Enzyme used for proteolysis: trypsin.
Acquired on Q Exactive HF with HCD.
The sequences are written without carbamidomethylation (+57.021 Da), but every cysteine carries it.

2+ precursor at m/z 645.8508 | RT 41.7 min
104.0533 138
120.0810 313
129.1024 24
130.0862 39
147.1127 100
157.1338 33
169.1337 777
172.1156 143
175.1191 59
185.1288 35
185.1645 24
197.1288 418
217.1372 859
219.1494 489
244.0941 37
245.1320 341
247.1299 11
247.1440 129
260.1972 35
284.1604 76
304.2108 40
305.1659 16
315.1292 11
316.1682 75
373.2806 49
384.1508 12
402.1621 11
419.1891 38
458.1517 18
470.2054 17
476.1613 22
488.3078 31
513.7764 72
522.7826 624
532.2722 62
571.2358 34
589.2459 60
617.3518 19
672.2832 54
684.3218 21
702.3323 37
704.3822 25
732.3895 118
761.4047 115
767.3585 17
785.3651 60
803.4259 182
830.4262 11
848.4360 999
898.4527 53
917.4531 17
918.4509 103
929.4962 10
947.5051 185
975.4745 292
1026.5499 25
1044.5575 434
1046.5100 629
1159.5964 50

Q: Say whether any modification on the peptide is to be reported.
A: No.

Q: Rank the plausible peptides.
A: FVPVSGSEDLIK
Probability correct: 99%

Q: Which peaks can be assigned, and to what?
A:
120.0810 imm(F)
129.1024 y1-H2O+
130.0862 y1-NH3+
147.1127 y1+
169.1337 VP-CO internal
197.1288 VP internal
219.1494 a2+
247.1440 b2+
260.1972 y2+
284.1604 PVS internal
373.2806 y3+
488.3078 y4+
513.7764 y10-H2O++
522.7826 y10++
617.3518 y5+
704.3822 y6+
761.4047 y7+
830.4262 y8-H2O+
848.4360 y8+
929.4962 y9-H2O+
947.5051 y9+
1026.5499 y10-H2O+
1044.5575 y10+

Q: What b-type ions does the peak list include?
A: b2.

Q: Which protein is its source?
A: Slr1658 protein (slr1658, P74659), residues 177 to 188.

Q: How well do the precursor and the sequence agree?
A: Calculated m/z 645.8506 implies an error of +0.3 ppm.